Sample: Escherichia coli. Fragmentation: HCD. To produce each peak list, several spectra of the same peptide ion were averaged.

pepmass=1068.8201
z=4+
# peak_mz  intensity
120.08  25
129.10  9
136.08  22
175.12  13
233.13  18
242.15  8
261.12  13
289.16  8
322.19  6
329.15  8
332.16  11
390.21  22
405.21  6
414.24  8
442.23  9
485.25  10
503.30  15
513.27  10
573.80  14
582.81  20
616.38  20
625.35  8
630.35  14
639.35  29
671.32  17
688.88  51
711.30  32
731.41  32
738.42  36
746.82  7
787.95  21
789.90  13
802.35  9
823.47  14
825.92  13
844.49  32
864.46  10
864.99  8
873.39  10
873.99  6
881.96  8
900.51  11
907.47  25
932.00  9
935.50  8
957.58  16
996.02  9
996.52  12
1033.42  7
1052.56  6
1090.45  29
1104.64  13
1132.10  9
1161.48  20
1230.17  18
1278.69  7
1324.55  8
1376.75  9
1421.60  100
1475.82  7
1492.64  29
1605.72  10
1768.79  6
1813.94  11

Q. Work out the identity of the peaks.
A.
immonium F: 120.08
y1: 175.12
internal-GIA: 242.15
y2: 289.16
b4: 329.15
y3: 390.21
y7-NH3(2+): 414.24
b5: 442.23
y4: 503.30
b6: 513.27
y5: 616.38
y6: 731.41
b8: 738.42
b16(2+): 789.90
y7: 844.49
b18(2+): 881.96
y16(2+): 907.47
y8: 957.58
b20(2+): 996.02
b20(2+) iso1: 996.52
b21(2+): 1052.56
y9: 1104.64
b24(2+): 1230.17
b25(2+): 1278.69
y16: 1813.94

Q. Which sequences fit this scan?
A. AAEGIAPKPLDANQMAALVELLKNPPAGEEEFLLDLLTNR
Probability correct: 99%

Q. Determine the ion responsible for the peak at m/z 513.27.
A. Ion: b6. m/z: 513.27. Corresponds to the first 6 residues (AAEGIA), charge 1+.

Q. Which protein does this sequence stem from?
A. Aconitate hydratase B (acnB, P36683), residues 13 to 52.

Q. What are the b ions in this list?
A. b4, b5, b6, b8, b16, b18, b20, b21, b24 and b25.

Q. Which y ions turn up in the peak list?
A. y1, y2, y3, y4, y5, y6, y7, y8, y9 and y16.